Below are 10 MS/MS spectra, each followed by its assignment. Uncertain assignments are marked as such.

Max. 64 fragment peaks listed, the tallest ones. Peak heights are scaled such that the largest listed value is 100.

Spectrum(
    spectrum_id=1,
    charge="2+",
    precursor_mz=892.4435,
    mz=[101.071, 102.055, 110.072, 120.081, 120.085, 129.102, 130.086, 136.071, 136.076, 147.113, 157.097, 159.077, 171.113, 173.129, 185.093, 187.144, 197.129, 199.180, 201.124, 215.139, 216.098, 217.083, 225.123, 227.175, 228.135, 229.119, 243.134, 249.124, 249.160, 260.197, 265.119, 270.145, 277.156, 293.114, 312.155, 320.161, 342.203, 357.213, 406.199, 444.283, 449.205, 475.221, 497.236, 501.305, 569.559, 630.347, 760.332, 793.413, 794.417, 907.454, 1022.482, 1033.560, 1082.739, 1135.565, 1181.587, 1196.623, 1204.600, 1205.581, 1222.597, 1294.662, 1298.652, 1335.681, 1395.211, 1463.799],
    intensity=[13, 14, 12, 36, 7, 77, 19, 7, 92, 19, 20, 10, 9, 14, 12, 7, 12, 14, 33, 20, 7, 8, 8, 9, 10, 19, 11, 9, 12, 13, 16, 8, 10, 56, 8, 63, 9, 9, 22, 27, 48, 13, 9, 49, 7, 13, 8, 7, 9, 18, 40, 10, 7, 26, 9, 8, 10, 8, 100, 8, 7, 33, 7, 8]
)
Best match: (+42.01)-IYEISLDNYEGPSIK at M+1 (almost certain)
Molecular formula: C81H123N17O28 | Bond coverage: 11 of 14 | Neutral mass: 1782.872 Da (M+1 peak)
Labelled peaks:
imm. E	102.055
y1-H2O	129.102
y1-NH3	130.086
imm. Y	136.076
y1	147.113
y2	260.197
internal-YEI	406.199
y4	444.283
y5	501.305
y6	630.347
y7	793.413
y7+i	794.417
y8	907.454
y9	1022.482
y10	1135.565
y11-NH3	1205.581
y11	1222.597
y12	1335.681

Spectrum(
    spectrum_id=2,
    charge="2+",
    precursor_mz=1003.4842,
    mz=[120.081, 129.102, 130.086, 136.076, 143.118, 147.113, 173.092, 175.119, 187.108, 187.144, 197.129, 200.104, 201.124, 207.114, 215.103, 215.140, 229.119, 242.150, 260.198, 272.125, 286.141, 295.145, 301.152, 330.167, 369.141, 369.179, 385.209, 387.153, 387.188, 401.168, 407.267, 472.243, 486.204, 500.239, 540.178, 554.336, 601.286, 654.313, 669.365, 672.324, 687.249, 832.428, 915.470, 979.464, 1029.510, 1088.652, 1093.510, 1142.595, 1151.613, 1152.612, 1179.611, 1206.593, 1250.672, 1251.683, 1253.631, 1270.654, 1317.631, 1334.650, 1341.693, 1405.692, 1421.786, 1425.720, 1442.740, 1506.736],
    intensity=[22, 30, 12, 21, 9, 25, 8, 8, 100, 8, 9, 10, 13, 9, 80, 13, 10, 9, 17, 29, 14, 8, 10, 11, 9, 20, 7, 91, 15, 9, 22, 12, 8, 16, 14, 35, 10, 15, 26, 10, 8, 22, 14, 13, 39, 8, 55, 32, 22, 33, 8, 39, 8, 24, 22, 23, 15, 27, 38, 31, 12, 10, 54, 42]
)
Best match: DVGDITAQINM(+15.99)YDFFIK (almost certain)
Molecular formula: C91H136N20O29S | Mass error: +1.8 ppm | Bond coverage: 15 of 16 | Neutral mass: 2004.954 Da
Labelled peaks:
imm. F	120.081
y1-H2O	129.102
y1-NH3	130.086
imm. Y	136.076
y1	147.113
internal-TA	173.092
a2	187.108
internal-IT-CO	187.144
internal-IT-H2O	197.129
internal-AQ	200.104
internal-DI-CO	201.124
b2	215.103
internal-IT	215.140
internal-DI	229.119
internal-QI	242.150
y2	260.198
b3	272.125
internal-GDI	286.141
internal-FF	295.145
internal-TAQ	301.152
internal-DIT	330.167
b4-H2O	369.141
internal-VGDI	385.209
b4	387.153
internal-GDIT	387.188
y3	407.267
a5	472.243
b5	500.239
internal-NM(+15.99)YD	540.178
y4	554.336
b6	601.286
b7-H2O	654.313
y5	669.365
b7	672.324
y6	832.428
y7-CH4SO	915.470
y7	979.464
y8-CH4SO	1029.510
y8	1093.510
y9-CH4SO	1142.595
y9	1206.593
y10-CH4SO	1270.654
y10-NH3	1317.631
y10	1334.650
y11-CH4SO	1341.693
y11	1405.692
y12-CH4SO	1442.740
y12	1506.736

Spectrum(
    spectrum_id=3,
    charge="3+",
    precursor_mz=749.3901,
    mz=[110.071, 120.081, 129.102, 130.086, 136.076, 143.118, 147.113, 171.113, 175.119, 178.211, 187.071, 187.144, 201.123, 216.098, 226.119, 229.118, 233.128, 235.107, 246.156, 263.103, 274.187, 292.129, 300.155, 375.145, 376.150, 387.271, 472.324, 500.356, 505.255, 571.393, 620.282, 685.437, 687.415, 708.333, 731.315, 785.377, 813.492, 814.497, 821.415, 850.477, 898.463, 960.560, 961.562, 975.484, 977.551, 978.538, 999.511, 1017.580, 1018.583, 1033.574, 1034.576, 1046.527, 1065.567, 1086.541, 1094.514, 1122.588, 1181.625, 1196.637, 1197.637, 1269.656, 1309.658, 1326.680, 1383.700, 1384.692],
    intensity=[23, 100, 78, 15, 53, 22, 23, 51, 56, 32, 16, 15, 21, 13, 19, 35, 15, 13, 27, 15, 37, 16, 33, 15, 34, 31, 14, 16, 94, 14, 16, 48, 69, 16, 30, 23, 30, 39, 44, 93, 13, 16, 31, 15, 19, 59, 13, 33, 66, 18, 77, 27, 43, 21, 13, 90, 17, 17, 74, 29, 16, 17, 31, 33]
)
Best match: (+42.01)-T(+79.97)QAILVLDFGSQYSQLIAR at M+1 (highly likely)
Molecular formula: C98H158N25O33P | Bond coverage: 10 of 18 | Neutral mass: 2245.148 Da (M+1 peak)
Labelled peaks:
imm. F	120.081
imm. Y	136.076
y1	175.119
y2	246.156
internal-FGS	292.129
y4	472.324
y6	687.415
y7	850.477
y8	978.538
y9	1065.567
y10	1122.588
y11	1269.656
y12	1384.692

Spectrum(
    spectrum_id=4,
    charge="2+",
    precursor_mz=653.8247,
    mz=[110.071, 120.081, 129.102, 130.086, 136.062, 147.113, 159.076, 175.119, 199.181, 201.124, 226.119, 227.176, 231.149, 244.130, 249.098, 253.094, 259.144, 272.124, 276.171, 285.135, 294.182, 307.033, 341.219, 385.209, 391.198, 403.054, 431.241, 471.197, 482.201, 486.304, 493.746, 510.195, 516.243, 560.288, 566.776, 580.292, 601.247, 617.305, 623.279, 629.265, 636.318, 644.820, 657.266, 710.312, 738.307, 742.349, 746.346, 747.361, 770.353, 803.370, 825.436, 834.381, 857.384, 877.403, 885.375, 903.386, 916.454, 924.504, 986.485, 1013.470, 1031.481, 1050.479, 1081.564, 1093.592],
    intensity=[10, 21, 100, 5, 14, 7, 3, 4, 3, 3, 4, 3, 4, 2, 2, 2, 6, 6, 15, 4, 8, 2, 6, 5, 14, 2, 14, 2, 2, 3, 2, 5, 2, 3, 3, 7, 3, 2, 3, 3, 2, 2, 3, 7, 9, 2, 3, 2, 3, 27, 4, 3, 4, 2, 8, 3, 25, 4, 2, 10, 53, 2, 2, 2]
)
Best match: none found
Neutral mass: 1305.635 Da

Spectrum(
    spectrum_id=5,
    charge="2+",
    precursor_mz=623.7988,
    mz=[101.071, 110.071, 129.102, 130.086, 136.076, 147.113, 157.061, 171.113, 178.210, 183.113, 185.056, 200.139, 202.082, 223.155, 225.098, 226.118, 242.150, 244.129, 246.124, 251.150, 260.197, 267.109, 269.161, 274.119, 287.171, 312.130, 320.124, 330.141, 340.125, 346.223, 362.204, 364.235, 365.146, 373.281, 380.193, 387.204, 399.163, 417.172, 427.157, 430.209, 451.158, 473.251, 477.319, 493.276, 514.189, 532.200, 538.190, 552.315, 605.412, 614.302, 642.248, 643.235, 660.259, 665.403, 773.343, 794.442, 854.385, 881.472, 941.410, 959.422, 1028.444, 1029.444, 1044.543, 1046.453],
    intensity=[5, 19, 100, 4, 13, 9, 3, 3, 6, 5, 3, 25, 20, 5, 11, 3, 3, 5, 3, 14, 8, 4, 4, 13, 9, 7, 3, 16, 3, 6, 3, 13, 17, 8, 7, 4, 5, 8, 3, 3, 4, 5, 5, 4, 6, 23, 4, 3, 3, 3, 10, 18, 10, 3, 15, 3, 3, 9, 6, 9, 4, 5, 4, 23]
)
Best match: AKSWIQN(+0.98)SHSS at M+1 (almost certain)
Molecular formula: C53H80N16O19 | Bond coverage: 7 of 10 | Neutral mass: 1245.583 Da (M+1 peak)
Labelled peaks:
imm. Q	101.071
imm. H	110.071
b2-NH3	183.113
b2	200.139
internal-SH	225.098
internal-IQ	242.150
internal-SW-CO	246.124
b3-H2O	269.161
internal-SW	274.119
b3	287.171
y3-H2O	312.130
y3	330.141
internal-N(+0.98)SH	340.125
internal-SWI	387.204
y4-H2O	399.163
y4	417.172
internal-N(+0.98)SHS	427.157
b4	473.251
y5-H2O	514.189
y5	532.200
y6-H2O	642.248
y6-NH3	643.235
y6	660.259
y7	773.343
y8-H2O	941.410
y8	959.422
y9-H2O	1028.444
y9-H2O+i	1029.444
y9	1046.453

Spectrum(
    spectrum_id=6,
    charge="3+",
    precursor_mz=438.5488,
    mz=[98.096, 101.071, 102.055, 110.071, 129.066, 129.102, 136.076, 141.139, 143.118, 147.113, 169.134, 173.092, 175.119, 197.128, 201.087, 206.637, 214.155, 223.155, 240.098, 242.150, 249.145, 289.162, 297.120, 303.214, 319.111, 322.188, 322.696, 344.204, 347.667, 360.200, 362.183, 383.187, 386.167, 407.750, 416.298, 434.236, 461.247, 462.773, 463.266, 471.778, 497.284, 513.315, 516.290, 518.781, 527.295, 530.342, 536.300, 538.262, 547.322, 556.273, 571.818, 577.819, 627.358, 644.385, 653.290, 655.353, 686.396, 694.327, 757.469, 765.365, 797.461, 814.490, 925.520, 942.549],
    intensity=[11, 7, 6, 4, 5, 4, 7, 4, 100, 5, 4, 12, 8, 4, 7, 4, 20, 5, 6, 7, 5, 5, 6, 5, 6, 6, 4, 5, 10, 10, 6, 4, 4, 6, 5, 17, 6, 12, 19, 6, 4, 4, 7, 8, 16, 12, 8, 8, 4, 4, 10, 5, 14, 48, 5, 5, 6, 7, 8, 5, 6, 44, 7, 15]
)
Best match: no peptide assigned
Neutral mass: 1312.625 Da

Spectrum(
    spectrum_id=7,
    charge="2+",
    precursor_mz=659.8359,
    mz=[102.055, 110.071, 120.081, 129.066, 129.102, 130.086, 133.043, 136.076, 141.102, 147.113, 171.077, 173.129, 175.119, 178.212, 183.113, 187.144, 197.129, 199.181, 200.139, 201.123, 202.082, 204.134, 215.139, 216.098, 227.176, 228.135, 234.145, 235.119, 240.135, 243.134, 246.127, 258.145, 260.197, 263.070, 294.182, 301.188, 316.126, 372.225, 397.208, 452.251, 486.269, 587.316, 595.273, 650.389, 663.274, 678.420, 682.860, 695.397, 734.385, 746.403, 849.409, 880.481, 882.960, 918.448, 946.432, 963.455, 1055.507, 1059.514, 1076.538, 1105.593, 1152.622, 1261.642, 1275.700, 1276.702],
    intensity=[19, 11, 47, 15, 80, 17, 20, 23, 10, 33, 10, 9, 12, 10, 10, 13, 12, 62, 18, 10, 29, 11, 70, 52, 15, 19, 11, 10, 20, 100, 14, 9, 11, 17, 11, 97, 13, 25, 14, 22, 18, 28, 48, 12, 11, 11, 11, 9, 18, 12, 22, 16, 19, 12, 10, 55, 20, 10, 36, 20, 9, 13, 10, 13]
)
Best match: not identified
Neutral mass: 1317.657 Da

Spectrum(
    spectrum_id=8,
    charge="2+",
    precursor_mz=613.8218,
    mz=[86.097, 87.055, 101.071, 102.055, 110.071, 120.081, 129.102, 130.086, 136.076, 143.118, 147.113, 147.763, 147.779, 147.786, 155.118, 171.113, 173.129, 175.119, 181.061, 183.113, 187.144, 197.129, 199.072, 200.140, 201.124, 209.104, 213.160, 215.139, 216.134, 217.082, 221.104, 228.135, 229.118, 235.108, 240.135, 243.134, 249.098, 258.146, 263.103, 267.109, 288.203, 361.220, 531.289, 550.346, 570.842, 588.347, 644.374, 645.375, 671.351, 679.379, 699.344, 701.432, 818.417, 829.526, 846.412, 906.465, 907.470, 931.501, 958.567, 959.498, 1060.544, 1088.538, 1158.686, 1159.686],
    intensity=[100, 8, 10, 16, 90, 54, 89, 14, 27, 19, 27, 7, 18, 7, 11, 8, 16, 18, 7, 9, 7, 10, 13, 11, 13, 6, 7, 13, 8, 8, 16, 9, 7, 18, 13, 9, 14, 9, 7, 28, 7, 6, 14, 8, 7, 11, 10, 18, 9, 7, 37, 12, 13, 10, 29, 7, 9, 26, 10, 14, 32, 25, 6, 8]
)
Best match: (+42.01)-KSFFFFSFK (highly likely)
Molecular formula: C65H83N11O13 | Mass error: +9.7 ppm | Bond coverage: 5 of 8 | Neutral mass: 1225.629 Da
Labelled peaks:
imm. F	120.081
y1-H2O	129.102
y1-NH3	130.086
a1	143.118
y1	147.113
b1	171.113
b2-H2O	240.135
b2	258.146
a5	671.351
b5	699.344
a6	818.417
b6	846.412

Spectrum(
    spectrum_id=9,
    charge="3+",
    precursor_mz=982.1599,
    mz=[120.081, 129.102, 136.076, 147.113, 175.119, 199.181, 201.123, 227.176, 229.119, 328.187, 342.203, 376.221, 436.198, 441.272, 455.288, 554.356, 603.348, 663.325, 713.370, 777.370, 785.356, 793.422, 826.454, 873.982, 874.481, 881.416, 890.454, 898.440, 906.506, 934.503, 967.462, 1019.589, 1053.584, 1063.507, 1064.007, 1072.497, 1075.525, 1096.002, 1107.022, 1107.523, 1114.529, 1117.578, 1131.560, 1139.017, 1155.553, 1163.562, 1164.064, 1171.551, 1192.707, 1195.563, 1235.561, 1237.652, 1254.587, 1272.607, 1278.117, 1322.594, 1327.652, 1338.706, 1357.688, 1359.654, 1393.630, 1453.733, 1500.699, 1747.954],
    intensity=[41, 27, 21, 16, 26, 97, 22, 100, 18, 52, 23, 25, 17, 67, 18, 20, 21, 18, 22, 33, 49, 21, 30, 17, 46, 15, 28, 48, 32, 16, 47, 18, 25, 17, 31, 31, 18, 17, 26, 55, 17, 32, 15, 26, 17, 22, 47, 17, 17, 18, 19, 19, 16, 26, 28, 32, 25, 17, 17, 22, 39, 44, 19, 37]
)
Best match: none found
Neutral mass: 2943.458 Da

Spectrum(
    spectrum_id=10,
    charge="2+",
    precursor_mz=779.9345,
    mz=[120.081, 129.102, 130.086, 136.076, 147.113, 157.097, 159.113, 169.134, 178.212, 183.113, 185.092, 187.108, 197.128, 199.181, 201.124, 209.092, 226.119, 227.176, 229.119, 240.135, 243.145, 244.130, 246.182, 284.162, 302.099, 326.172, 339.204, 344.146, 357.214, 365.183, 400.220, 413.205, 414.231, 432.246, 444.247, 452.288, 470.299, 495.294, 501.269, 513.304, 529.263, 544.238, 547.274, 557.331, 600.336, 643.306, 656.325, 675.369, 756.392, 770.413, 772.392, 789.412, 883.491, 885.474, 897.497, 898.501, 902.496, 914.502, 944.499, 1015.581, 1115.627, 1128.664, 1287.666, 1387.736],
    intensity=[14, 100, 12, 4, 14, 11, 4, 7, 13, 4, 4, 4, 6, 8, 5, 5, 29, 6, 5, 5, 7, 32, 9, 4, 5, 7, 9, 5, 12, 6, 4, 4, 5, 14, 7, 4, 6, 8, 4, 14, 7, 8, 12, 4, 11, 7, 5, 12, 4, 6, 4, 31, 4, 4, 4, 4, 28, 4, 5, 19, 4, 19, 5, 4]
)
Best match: no peptide assigned
Neutral mass: 1557.854 Da

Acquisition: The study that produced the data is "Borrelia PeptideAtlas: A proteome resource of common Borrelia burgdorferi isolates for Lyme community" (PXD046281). Sample from Borreliella burgdorferi.